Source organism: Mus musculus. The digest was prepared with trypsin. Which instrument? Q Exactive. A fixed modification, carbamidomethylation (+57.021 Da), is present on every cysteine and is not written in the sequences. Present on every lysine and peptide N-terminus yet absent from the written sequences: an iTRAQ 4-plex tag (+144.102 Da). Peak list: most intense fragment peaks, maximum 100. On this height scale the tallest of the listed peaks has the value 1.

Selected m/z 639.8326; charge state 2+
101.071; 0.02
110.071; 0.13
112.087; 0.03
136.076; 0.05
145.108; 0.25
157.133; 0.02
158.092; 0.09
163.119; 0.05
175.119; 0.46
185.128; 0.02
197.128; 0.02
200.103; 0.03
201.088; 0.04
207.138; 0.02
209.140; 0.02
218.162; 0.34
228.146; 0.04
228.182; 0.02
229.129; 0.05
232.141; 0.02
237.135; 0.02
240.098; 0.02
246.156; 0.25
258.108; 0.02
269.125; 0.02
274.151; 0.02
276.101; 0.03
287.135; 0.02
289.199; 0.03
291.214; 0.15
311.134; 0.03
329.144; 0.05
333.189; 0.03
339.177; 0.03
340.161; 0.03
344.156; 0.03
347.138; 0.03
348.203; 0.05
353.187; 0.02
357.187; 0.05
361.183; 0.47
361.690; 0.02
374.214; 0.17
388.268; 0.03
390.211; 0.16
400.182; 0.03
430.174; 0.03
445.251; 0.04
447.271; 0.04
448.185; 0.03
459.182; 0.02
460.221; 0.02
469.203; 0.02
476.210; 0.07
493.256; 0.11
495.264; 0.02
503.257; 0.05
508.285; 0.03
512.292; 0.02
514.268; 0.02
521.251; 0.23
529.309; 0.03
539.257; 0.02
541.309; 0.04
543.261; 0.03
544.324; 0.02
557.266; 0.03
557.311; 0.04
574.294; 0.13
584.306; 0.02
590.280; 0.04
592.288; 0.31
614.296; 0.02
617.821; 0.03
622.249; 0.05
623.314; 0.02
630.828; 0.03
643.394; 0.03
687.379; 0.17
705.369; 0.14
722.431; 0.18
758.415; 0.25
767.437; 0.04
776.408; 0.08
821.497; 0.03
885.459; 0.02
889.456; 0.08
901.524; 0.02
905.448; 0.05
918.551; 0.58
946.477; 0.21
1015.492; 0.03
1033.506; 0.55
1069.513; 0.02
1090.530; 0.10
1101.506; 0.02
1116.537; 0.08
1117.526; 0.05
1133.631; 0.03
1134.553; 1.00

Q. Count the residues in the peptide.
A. Length: 11 residues.

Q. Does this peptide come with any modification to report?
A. None.

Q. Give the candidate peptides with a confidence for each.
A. TAGAEVMTAQR 98%

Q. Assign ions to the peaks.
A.
101.071: imm Q
112.087: imm R-NH3
145.108: cleaved tag
158.092: y(1)-NH3
175.119: y(1)
200.103: int. AGA
218.162: a(1)
240.098: int. GAE-H2O
246.156: b(1)
258.108: int. GAE
289.199: a(2)
329.144: int. AGAE
353.187: y(6)(2+)
357.187: y(3)-NH3
374.214: b(3)
445.251: b(4)
574.294: b(5)
630.828: prec-H2O(2+)
705.369: y(6)
905.448: b(8)
1015.492: y(10)-H2O
1033.506: y(10)

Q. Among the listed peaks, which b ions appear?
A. b1, b3, b4, b5 and b8.

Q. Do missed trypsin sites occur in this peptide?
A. None were missed.